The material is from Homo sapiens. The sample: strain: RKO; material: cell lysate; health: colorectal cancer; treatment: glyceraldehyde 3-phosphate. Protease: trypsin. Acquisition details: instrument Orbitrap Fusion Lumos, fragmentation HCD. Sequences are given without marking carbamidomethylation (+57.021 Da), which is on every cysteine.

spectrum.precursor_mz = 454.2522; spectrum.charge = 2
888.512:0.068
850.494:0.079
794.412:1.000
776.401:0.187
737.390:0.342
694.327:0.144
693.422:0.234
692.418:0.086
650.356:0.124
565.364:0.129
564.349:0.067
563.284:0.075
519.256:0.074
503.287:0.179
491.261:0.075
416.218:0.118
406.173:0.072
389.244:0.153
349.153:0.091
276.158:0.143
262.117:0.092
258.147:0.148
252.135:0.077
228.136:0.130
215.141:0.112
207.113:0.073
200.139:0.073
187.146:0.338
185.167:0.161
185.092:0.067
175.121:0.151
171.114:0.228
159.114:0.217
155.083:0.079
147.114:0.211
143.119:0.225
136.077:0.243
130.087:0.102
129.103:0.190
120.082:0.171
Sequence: LGSFNLEK
Confidence: very strong
Other candidates: none
Chemical formula: C41H66N10O13
Theoretical neutral mass: 906.4811 Da
Share of listed intensity explained: 59%
Cleavages seen: 7 of 7
Protein match: DNA repair protein XRCC4 (XRCC4, Q13426)
Protein positions: 108-115
Organism: Homo sapiens
Neutral mass: 906.490 Da
Order taken from the database: none
Fragment ions: 120.082 (imm(F)), 129.103 (y_1-H2O), 130.087 (y_1-NH3), 143.119 (a_2), 147.114 (y_1), 171.114 (b_2), 200.139 (internal NL-CO), 228.136 (internal NL), 258.147 (b_3), 276.158 (y_2), 349.153 (internal SFN), 389.244 (y_3), 406.173 (internal GSFN), 503.287 (y_4), 519.256 (b_5), 650.356 (y_5), 737.390 (y_6), 776.401 (y_7-H2O), 794.412 (y_7)